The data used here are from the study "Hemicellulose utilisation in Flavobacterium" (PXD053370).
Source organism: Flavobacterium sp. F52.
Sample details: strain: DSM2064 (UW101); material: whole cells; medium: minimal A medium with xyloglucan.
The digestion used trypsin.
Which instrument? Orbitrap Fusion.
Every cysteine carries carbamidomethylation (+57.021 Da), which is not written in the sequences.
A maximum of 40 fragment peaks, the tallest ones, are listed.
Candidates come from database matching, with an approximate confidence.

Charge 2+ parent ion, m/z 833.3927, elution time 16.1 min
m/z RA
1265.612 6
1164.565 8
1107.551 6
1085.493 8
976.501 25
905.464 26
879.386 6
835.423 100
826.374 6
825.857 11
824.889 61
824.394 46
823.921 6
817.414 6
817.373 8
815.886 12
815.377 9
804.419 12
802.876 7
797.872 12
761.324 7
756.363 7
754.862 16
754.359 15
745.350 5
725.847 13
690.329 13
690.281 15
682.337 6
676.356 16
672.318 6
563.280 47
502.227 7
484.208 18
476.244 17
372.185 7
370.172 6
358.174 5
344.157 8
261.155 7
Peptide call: ASGAGGTGMATQISSQNK (confidence 0.99)
PTMs: none
Calculated monoisotopic mass: 1664.7788 Da
Error: -4.8 ppm
Share of listed intensity explained: 68%
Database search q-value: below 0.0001
Stretches of unproven order: S15-Q16, N17-K18
Fragment assignments: 261.16 y2; 344.16 b5; 372.19 y3-NH3; 476.24 y4; 484.21 b7-H2O; 502.23 b7; 563.28 y5; 676.36 y6; 690.28 b9; 690.33 y14^2; 725.85 y15^2; 745.35 y16-H2O^2; 754.36 y16^2; 754.86 y16^2 M+1; 761.32 b10; 797.87 y17^2; 804.42 y7; 824.39 parent-H2O^2; 824.89 parent-NH3^2; 905.46 y8; 976.50 y9; 1085.49 b13-H2O; 1107.55 y10; 1164.57 y11; 1265.61 y12